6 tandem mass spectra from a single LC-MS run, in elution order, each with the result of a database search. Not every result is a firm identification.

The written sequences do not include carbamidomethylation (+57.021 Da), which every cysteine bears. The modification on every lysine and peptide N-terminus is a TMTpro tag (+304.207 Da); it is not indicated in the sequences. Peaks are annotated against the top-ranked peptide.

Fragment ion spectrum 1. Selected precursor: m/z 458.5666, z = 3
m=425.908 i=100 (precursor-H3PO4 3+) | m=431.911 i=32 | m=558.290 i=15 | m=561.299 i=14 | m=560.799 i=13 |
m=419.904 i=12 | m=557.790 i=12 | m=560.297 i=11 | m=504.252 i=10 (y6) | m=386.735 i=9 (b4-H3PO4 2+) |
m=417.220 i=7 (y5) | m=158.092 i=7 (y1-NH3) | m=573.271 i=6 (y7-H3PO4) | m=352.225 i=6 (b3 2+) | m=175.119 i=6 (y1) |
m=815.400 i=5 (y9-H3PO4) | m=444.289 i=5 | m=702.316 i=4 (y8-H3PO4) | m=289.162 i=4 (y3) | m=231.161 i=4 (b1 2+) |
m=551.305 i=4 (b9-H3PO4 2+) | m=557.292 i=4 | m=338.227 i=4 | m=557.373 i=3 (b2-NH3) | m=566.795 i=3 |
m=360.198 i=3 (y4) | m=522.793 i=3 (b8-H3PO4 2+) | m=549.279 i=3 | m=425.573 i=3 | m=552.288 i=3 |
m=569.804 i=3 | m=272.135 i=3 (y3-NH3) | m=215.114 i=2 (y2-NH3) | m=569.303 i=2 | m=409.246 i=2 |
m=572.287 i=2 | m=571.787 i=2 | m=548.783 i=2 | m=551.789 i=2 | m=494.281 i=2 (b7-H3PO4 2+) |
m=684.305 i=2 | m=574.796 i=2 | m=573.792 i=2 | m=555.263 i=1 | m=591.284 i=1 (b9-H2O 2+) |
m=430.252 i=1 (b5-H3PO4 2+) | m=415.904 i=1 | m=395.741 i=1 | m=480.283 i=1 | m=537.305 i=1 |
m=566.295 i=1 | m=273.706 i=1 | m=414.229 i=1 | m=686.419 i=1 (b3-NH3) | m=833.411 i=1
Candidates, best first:
  RLES(ph)SGAGGR (0.95)
Formula: C46[13C]7H94N17[15N]2O21P | Calculated mass: 1372.6785 Da | Measured neutral mass: 1372.678 Da

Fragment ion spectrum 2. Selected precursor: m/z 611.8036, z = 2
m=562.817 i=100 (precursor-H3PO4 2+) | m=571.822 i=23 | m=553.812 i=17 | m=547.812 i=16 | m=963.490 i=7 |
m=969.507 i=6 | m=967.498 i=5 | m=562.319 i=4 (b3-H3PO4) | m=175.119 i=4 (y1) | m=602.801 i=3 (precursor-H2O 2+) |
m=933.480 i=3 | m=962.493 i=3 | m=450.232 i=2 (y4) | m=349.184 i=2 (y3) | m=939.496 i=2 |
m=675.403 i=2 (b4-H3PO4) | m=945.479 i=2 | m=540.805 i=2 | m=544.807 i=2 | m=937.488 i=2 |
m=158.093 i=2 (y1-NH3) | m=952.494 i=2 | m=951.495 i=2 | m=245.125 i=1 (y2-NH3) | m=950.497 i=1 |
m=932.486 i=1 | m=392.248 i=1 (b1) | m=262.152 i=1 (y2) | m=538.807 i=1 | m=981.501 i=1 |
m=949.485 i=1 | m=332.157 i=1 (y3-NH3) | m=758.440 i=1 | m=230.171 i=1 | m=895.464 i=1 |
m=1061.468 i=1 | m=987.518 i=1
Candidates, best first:
  SS(ph)TLTSSR (0.55)
  SST(ph)LTSSR (0.40)
Same sequence; the site is what is uncertain.
Measured neutral mass: 1221.593 Da

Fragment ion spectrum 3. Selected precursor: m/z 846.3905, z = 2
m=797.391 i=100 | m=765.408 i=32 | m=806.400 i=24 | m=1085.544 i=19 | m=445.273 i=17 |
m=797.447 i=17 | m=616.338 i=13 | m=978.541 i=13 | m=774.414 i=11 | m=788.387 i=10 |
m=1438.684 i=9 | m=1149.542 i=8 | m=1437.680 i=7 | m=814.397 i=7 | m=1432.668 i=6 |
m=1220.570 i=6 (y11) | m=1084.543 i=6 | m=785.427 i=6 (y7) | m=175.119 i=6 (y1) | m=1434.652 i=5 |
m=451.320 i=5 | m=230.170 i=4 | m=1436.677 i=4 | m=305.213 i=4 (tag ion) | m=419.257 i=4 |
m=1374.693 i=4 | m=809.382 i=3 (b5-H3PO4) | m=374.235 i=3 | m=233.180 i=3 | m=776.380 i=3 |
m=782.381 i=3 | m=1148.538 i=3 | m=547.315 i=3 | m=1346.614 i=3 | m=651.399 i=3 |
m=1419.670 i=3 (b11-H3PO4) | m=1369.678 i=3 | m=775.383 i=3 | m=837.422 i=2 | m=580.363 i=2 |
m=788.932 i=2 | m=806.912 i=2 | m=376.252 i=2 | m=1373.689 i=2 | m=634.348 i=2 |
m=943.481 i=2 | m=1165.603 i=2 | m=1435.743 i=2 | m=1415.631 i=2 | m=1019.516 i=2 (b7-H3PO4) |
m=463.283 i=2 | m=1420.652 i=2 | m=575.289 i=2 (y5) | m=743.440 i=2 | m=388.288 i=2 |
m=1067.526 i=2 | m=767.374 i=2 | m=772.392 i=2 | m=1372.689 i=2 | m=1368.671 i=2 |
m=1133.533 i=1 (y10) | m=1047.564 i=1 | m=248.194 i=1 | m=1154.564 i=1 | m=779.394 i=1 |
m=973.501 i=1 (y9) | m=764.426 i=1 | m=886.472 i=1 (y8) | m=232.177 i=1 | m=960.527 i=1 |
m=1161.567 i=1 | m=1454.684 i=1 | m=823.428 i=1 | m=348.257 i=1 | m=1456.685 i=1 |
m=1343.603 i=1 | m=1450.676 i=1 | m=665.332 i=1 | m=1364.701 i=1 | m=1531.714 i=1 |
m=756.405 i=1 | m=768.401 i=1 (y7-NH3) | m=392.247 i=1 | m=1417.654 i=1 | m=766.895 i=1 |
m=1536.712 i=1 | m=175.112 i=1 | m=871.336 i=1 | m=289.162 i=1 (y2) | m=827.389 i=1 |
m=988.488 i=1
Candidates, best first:
  S(ph)SCSTPLSQANR (0.90)
  SS(ph)CSTPLSQANR (0.10)
Same sequence; the site is what is uncertain.
Formula: C58[13C]7H112N19[15N]2O27PS | Calculated mass: 1690.7670 Da | Measured neutral mass: 1690.766 Da

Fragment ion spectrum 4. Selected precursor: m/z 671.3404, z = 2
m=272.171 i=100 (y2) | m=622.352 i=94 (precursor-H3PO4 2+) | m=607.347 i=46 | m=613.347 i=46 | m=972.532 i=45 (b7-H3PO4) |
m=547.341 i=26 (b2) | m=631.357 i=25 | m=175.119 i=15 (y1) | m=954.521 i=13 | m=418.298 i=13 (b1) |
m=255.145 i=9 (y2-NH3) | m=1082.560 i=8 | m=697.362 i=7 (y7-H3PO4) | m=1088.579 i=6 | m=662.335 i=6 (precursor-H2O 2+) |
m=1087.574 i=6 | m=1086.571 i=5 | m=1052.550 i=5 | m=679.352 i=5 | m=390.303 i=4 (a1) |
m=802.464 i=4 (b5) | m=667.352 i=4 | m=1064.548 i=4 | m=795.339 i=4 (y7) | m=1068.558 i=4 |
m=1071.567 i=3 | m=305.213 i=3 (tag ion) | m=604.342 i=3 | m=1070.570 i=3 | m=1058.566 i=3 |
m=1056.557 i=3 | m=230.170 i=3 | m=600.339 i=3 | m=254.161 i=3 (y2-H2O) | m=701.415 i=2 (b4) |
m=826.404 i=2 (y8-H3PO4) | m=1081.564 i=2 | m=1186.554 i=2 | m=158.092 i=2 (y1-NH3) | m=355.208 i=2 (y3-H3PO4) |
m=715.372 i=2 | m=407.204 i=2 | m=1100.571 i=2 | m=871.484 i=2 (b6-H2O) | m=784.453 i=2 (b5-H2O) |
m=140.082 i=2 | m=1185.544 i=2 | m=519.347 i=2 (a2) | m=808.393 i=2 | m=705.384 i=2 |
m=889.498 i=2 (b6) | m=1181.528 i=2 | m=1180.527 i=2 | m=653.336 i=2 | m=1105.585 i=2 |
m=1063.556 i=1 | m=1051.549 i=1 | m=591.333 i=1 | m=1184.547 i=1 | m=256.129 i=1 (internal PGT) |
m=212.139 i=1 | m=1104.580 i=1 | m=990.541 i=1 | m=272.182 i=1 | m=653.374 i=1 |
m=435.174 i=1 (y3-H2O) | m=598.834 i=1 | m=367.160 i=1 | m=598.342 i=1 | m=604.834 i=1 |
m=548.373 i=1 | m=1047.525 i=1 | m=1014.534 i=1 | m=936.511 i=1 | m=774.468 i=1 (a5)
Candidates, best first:
  IEPGTST(ph)PR (0.99)
Formula: C48[13C]7H94N13[15N]2O21P | Calculated mass: 1340.6662 Da | Measured neutral mass: 1340.666 Da

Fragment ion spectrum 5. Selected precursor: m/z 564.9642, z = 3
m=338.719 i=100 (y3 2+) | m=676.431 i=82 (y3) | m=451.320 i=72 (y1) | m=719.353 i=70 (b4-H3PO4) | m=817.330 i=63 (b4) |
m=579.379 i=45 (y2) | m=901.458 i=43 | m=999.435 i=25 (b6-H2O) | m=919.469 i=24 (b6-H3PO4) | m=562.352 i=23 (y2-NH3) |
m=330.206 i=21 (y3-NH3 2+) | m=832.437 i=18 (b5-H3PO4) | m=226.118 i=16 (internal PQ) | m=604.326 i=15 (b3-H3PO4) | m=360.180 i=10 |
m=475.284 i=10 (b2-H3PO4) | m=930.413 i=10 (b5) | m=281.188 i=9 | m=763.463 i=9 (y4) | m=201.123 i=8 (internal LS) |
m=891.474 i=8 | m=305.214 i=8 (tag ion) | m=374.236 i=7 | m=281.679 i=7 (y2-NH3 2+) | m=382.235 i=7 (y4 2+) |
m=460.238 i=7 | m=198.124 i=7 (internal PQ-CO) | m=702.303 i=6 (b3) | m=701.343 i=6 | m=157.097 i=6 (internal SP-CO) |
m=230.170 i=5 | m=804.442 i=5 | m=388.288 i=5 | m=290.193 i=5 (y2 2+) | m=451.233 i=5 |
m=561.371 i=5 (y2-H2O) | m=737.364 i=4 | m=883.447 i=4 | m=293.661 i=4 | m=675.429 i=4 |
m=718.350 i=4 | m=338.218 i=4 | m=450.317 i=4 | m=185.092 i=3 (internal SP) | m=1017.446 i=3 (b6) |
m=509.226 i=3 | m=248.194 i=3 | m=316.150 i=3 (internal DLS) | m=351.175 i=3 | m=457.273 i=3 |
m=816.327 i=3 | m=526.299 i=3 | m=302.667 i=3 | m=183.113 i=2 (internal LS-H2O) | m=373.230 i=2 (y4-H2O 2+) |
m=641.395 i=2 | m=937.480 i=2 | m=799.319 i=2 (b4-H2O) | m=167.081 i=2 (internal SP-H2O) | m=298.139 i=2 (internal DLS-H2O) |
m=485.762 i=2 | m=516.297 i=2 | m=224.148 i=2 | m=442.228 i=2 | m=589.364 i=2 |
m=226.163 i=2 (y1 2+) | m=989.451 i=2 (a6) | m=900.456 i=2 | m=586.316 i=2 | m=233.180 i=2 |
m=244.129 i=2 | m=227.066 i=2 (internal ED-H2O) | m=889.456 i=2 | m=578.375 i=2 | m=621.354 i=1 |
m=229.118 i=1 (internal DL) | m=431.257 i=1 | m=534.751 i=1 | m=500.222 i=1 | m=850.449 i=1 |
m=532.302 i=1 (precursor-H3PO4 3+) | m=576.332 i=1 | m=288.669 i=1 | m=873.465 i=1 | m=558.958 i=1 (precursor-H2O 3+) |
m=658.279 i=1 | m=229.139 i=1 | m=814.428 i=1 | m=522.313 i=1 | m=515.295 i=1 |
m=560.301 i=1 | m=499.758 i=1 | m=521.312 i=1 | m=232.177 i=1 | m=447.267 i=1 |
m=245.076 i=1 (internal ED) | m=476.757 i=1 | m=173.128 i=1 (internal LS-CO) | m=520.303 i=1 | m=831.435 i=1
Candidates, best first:
  S(ph)TEDLSPQK (0.65)
  ST(ph)EDLSPQK (0.30)
Same sequence; the site is what is uncertain.
Measured neutral mass: 1691.871 Da

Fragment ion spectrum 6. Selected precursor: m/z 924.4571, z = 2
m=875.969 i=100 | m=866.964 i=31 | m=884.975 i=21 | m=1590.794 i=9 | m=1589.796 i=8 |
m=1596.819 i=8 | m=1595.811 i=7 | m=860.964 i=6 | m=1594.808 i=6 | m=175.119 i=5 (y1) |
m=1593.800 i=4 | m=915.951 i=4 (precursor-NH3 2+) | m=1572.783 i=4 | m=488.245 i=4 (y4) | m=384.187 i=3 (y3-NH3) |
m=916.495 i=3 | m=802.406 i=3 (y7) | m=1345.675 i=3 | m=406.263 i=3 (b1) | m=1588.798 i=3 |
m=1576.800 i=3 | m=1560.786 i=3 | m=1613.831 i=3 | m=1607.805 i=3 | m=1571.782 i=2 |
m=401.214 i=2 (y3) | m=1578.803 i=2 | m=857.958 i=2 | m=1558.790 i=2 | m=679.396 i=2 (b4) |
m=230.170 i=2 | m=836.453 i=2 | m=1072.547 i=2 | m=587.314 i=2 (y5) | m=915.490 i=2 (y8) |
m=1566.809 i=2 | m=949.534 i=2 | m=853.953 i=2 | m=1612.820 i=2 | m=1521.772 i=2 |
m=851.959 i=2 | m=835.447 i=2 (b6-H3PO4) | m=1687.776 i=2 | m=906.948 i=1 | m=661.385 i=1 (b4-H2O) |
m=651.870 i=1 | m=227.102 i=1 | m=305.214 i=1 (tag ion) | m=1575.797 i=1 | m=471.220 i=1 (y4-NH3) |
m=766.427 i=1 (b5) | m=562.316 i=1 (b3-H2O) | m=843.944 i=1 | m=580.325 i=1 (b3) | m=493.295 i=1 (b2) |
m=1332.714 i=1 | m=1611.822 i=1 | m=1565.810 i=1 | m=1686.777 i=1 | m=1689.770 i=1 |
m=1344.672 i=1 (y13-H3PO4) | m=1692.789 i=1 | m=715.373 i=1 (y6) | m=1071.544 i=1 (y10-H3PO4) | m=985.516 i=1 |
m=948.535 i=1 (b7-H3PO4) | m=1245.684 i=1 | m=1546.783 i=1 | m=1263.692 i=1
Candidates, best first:
  TSSVSS(ph)ISQVSPER (0.85)
  something else (0.15)
Formula: C67[13C]7H128N19[15N]2O31P | Calculated mass: 1846.8998 Da | Measured neutral mass: 1846.900 Da

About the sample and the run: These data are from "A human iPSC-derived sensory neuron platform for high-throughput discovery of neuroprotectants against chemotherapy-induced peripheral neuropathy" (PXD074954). The sample under study is from Homo sapiens. The sample: run type: fraction series; extract: Fe-NTA phosphopeptide enrichment; fraction: 21. Cleaved with trypsin. Peptides were fragmented with HCD and the spectra were recorded on Orbitrap Ascend.